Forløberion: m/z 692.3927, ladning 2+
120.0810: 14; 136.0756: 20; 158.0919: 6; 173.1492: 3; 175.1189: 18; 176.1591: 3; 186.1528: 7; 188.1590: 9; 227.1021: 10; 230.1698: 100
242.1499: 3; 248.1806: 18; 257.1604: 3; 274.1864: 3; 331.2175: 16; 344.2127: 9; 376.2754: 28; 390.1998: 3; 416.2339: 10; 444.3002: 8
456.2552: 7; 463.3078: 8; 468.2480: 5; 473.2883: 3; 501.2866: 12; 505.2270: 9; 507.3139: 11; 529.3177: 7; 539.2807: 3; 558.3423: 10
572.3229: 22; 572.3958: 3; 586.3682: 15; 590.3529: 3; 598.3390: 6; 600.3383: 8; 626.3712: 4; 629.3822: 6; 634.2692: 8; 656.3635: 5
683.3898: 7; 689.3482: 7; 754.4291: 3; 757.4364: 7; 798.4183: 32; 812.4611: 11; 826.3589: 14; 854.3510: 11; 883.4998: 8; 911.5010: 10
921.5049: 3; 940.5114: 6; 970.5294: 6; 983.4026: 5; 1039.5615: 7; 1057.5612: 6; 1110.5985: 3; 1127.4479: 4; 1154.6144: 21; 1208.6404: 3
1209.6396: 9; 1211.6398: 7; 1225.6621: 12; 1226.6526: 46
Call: (+229.16)-PSSAPELQAVR (firm, 99%)
Modifications: a TMT 6/10/11-plex tag on the N-terminus
Calculated monoisotopic mass: 1382.7721 Da
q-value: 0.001
What each peak is: {"y1-NH3": 158.09, "y1": 175.12, "intact tag": 230.17, "y2-NH3": 257.16, "y2": 274.19, "y4-NH3": 456.26, "int(PELQ)": 468.25, "b3": 501.29, "int(PELQA)": 539.28, "b4": 572.32, "y5": 586.37, "parent-H2O++": 683.39, "b6": 798.42, "y7": 812.46, "y8": 883.50, "b7": 911.50, "y9": 970.53, "b8": 1039.56, "y10": 1057.56, "b9": 1110.60}

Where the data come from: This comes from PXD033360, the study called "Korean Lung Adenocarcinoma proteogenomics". The analysed material came from Homo sapiens. Sample details: material: lung tissue; clinical group: never-smoker lung adenocarcinoma without EGFR or ALK alteration; extract: tryptic peptides, high-pH reversed-phase fraction, global proteome; fraction: 5. Digestion enzyme: trypsin. Setup: Q Exactive, HCD.